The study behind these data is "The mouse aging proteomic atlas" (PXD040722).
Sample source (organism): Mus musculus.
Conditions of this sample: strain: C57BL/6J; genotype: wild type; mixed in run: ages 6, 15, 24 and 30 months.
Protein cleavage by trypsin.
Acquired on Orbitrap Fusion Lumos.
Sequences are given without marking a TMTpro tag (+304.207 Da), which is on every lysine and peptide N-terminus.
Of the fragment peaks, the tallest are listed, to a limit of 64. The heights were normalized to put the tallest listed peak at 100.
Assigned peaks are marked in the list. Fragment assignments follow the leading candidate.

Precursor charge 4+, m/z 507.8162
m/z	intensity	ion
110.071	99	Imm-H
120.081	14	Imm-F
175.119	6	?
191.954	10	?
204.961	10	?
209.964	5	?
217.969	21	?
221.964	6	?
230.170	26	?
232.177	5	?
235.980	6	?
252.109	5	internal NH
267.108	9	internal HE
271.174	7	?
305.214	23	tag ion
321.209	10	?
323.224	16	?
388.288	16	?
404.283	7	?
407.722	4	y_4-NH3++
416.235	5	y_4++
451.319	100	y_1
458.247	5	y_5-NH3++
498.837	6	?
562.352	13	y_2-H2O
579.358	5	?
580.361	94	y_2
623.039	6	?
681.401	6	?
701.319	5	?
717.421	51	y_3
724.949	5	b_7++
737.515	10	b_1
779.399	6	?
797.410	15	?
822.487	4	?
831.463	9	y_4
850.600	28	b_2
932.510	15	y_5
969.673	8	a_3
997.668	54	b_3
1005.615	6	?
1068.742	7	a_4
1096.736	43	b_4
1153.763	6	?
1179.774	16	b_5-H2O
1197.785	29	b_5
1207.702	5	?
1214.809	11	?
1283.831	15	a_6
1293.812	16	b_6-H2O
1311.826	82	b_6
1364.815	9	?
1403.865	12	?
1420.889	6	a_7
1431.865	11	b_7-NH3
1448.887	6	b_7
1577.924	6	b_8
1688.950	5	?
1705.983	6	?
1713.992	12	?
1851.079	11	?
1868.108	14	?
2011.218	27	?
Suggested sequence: KLFVTNHEK (0.99)
Modifications: only the fixed ones
Chemical formula: C75[13C]21H157N17[15N]6O23
Monoisotopic mass: 2027.2349 Da
Source protein: Mannose-binding protein A (Mbl1, P39039)
Location: 128-136